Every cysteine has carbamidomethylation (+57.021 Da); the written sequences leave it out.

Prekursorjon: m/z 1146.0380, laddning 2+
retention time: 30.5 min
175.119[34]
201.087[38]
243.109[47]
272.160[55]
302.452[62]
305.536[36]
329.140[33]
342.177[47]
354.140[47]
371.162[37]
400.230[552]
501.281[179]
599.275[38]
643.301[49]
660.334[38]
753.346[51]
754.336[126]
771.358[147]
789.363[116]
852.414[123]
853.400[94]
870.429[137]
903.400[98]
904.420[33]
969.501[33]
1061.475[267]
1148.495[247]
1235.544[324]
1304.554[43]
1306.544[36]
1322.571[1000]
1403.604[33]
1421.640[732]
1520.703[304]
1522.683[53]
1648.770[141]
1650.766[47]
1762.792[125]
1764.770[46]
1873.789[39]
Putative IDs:
#1 SIAEQNQVVSSSGTNCQTPQR: 99%
Molecular formula: C90H151N31O37S
Calculated monoisotopic mass: 2290.0608 Da
Precursor error: +0.3 ppm
Share of listed intensity explained: 90%
Bonds covered: 14 of 20
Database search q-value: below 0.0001
Residues whose order the peaks leave open: S1-A3, E4-Q5, G13-T14, C16-Q17, P19-Q20
Peaks accounted for: {"y1": 175.119, "AE internal": 201.087, "QN internal": 243.109, "b3": 272.160, "NQV internal": 342.177, "y3": 400.230, "y4": 501.281, "b6": 643.301, "b7-H2O": 753.346, "b7-NH3": 754.336, "b7": 771.358, "y6": 789.363, "b8-H2O": 852.414, "b8-NH3": 853.400, "b8": 870.429, "y7": 903.400, "b9": 969.501, "y9": 1061.475, "y10": 1148.495, "y11": 1235.544, "y12-H2O": 1304.554, "y12": 1322.571, "y13": 1421.640, "y14": 1520.703, "y15": 1648.770, "y16": 1762.792}

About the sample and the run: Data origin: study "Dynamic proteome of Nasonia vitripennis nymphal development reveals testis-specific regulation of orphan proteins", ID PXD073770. organism=Nasonia vitripennis. Proteins were subjected to digestion with trypsin. MS/MS acquired on Q Exactive HF.